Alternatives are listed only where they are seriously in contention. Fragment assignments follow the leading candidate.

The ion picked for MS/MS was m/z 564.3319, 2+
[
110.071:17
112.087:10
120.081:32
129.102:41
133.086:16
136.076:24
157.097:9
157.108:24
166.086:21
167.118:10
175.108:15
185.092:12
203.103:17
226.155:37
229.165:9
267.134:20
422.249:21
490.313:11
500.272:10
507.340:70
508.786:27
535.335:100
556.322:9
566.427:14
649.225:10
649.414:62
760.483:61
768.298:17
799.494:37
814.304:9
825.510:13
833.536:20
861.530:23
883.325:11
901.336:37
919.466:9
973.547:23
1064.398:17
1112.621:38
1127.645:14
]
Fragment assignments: 166.09 (y1 +F), 267.13 (y2 +T), 422.25 (b4), 535.34 (b5 +I), 760.48 (b7 +PK), 861.53 (b8 +T), 507.34 (a5), 833.54 (a8), 112.09 (R-NH3 immonium), 120.08 (F immonium)
Best candidate: RPPAIPKTTF
Certainty: 0.99
Close rivals: none in contention
Modified residues: none
Monoisotopic mass: 1126.6499 Da
Precursor mass error: -0.6 ppm
Explained intensity: 39%
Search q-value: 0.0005
Source protein: RB1-inducible coiled-coil protein 1 (RB1CC1, Q8TDY2)
Organism: Homo sapiens
Precursor neutral mass: 1126.649 Da

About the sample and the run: The sample originates from Homo sapiens. Sample details: material: lung tumor tissue; clinical group: non-small cell lung carcinoma; extract: MHC class I immunoprecipitation (W6/32), eluted peptides. No protease digestion was performed before the peptides were measured. The instrument was orbitrap.